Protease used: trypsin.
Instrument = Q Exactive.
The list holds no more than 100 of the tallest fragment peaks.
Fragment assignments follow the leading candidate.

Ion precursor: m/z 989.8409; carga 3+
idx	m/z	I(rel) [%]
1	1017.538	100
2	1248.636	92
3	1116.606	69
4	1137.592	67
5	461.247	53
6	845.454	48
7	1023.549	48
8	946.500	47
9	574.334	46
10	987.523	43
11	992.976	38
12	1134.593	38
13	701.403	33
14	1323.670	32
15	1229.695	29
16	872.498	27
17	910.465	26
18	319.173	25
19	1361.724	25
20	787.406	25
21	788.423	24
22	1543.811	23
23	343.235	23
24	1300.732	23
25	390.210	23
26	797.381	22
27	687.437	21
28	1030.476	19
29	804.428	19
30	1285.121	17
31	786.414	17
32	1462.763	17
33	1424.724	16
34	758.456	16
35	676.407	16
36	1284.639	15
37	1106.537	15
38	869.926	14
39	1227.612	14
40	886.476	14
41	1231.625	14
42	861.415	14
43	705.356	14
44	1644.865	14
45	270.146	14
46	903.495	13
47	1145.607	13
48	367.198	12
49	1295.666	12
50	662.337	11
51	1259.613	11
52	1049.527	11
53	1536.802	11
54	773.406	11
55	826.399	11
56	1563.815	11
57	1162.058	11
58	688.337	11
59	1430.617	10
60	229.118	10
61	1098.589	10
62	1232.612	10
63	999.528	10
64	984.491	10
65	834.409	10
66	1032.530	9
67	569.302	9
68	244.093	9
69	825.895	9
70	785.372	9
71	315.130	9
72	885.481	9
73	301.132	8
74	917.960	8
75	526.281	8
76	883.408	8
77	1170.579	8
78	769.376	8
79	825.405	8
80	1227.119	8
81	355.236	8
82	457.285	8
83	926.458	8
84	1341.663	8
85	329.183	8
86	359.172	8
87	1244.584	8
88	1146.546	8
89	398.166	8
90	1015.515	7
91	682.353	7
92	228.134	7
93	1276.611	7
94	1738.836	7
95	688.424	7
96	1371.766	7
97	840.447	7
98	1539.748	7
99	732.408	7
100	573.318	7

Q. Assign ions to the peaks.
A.
y3 343.24
y6 701.40
y7 788.42
y8 845.45
y9 946.50
y10 1017.54
y11 1116.61
y12 1229.70
y13 1300.73
y14 1371.77
y16 1543.81
y17 1644.87
b2 229.12
b6 682.35
b7 797.38
b8 910.47
b9 1023.55
b10 1137.59
b10 2+ 569.30
b11 1323.67
b11 2+ 662.34
b12 1424.72
b13 1539.75
b15 2+ 834.41
b16 1738.84
b16 2+ 869.93
b17 2+ 926.46
y10-H2O 999.53
y11-H2O 1098.59
y22-H2O 2+ 1134.59
b15-H2O 2+ 825.41
b15-NH3 2+ 825.90
b16-NH3 2+ 861.42
b17-NH3 2+ 917.96
a7 769.38
a11 1295.67
IN internal 228.13
DGA internal 244.09
NW internal 301.13
DGAA internal 315.13
VATG internal 329.18
PFN internal 359.17
b15-NH3 2+ isotope 826.40

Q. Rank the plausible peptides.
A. VEARPEDIINWTDGAALVATGSPFNPVK
Conf.: 90%
Not ruled out: none
Likely also present: AIIGVMVESHLEEGNQNPDSGLPLVYGK, 3+, precursor 989.50. Ions: b4 355.24, y3 367.20, y6 676.41, y11 1145.61